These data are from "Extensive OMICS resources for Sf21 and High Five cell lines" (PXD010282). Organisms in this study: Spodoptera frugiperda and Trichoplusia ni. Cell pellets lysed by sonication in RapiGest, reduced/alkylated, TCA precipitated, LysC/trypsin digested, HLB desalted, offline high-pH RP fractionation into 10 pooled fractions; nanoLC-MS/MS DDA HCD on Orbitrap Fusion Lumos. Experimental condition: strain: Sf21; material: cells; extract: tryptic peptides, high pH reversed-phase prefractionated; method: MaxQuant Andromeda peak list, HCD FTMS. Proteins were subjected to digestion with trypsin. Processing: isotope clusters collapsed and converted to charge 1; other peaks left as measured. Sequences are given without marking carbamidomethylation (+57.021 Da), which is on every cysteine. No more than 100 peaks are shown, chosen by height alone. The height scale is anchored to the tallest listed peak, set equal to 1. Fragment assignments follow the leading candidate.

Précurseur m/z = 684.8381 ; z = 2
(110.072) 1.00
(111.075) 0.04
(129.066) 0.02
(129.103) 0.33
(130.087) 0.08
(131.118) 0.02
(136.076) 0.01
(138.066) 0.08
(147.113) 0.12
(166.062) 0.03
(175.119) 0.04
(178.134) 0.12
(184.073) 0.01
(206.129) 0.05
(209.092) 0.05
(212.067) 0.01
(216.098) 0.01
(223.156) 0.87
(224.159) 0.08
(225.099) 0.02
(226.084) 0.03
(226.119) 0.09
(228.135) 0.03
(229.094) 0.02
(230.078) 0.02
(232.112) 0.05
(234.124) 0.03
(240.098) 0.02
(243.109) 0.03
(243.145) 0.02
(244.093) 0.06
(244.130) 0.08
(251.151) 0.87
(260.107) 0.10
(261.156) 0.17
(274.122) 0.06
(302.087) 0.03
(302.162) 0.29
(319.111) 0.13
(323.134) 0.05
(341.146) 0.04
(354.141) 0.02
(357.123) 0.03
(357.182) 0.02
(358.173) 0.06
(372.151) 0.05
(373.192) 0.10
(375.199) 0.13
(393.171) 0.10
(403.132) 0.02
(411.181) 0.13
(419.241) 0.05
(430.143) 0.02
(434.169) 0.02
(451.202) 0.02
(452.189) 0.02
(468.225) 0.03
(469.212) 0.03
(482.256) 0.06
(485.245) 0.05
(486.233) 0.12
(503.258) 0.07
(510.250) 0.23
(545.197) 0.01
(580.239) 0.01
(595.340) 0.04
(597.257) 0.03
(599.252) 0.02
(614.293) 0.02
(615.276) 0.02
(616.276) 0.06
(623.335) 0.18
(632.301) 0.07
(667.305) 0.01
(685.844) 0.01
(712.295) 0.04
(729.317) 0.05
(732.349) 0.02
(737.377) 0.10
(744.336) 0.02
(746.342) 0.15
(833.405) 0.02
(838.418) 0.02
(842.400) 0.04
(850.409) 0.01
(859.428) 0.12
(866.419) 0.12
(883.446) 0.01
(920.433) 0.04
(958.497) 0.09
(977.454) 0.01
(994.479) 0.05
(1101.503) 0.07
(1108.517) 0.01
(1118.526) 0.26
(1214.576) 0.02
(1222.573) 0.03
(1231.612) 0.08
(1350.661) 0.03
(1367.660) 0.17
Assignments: 147.113 [y1]; 261.156 [y2]; 375.199 [y3]; 503.258 [y4]; 632.301 [y5]; 746.342 [y6]; 859.428 [y7]; 958.497 [y8]; 1118.526 [y9]; 1231.612 [y10]; 251.151 [b2]; 411.181 [b3]; 510.250 [b4]; 623.335 [b5]; 737.377 [b6]; 866.419 [b7]; 994.479 [b8]; 1108.517 [b9]; 1222.573 [b10]; 129.103 [y1-H2O]; 130.087 [y1-NH3]; 243.145 [y2-H2O]; 244.130 [y2-NH3]; 358.173 [y3-NH3]; 485.245 [y4-H2O]; 486.233 [y4-NH3]; 614.293 [y5-H2O]; 615.276 [y5-NH3]; 729.317 [y6-NH3]; 842.400 [y7-NH3]; 1101.503 [y9-NH3]; 1214.576 [y10-NH3]; 393.171 [b3-H2O]; 977.454 [b8-NH3]; 223.156 [a2]; 482.256 [a4]; 595.340 [a5]; 216.098 [internal NE-CO]; 226.084 [internal NE-H2O]; 228.135 [internal IN]; 229.094 [internal NN]; 232.112 [internal CV-CO]; 243.109 [internal QN]; 244.093 [internal NE]; 260.107 [internal CV]; 274.122 [internal LC]; 354.141 [internal NEQ-H2O]; 372.151 [internal NEQ]; 373.192 [internal LCV]; 110.072 [immonium H]; 111.075 [immonium H 13C]; 224.159 [a2 13C]
Top hit: HLCVINEQNNK (prob. 99%)
Modifications: only the fixed ones
Monoisotopic mass: 1367.6616 Da
Residues whose order the peaks leave open: none